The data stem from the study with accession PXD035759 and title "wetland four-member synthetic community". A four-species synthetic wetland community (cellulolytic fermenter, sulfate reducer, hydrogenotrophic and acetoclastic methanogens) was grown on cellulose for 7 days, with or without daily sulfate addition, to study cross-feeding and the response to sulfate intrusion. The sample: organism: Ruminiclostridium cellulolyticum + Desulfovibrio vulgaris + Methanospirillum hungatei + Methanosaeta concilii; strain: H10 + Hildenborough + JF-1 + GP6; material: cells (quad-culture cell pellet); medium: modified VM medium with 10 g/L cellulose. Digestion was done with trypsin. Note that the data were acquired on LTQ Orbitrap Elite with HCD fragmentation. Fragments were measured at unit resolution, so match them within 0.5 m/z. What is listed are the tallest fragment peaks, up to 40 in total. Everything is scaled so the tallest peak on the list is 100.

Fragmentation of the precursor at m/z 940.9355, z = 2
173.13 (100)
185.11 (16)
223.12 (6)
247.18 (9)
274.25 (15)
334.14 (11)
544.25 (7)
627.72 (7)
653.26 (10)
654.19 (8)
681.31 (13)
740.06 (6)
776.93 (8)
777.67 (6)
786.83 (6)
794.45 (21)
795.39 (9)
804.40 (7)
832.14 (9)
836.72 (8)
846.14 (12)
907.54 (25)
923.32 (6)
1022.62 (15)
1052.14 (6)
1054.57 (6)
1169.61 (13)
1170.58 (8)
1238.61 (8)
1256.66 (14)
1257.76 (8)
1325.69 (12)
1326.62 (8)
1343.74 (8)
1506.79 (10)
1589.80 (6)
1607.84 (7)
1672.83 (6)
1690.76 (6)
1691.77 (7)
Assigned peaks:
m/z 173.13: y2 +PG
m/z 274.25: y3 +T
m/z 544.25: b6
m/z 681.31: b7 +H
m/z 794.45: b8 +I
m/z 907.54: b9 +I
m/z 1022.62: b10 +D
m/z 1169.61: b11 +F
m/z 1256.66: b12 +S
m/z 1343.74: b13 +S
m/z 1506.79: b14 +Y
m/z 1607.84: b15 +T
m/z 804.40: b15++
m/z 1238.61: b12-H2O
m/z 1325.69: b13-H2O
m/z 1589.80: b15-H2O
m/z 1690.76: b16-H2O
m/z 1691.77: b16-NH3
m/z 846.14: b16-H2O++
m/z 653.26: a7
m/z 795.39: b8 13C
m/z 1170.58: b11 13C
m/z 1257.76: b12 13C
Sequence: ASGDNVHIIDFSSYTTPG
ID confidence: 0.99
Mods: none; Molecular formula: C82H121N21O30; Intensity explained: 72%; Cleavages seen: 11 of 17; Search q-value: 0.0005; Protein: Glucanase (Ccel_0732, B8I7V4); Protein positions: 266-283